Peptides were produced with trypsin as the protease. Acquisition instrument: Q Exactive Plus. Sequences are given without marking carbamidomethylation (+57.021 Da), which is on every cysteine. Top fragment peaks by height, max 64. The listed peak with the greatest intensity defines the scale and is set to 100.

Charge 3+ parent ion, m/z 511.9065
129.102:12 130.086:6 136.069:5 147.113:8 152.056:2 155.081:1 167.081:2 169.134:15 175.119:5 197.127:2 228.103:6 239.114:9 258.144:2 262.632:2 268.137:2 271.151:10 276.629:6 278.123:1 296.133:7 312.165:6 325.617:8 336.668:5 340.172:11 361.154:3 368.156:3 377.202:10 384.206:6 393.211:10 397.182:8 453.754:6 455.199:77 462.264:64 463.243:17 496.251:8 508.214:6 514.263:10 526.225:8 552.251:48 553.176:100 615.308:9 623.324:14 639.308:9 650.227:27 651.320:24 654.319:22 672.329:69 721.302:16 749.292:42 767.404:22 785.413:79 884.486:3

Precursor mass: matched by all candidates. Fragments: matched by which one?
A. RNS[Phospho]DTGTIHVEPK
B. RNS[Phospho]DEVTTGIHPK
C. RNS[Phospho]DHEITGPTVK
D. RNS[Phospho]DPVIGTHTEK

D
A count of matched b and y ions gives 3 for A, 3 for B, 3 for C and 14 for D.

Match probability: 0.99
Fragment ions: 129.102 is y1-H2O; 130.086 is y1-NH3; 147.113 is y1; 169.134 is int. PV-CO; 197.127 is int. PV; 228.103 is b4-H3PO4++; 239.114 is int. TH; 258.144 is y2-H2O; 271.151 is b2; 276.629 is b5-H3PO4++; 278.123 is int. GTH-H2O; 296.133 is int. GTH; 325.617 is b5++; 336.668 is y6++; 340.172 is b3-H3PO4; 368.156 is int. HTE; 377.202 is y3; 384.206 is y7-H2O++; 393.211 is y7++; 397.182 is int. GTHT; 455.199 is b4-H3PO4; 496.251 is y4-H2O; 514.263 is y4; 552.251 is b5-H3PO4; 553.176 is b4; 615.308 is y5; 650.227 is b5; 651.320 is b6-H3PO4; 654.319 is y6-H2O; 672.329 is y6; 721.302 is a6; 749.292 is b6; 767.404 is y7-H2O; 785.413 is y7; 884.486 is y8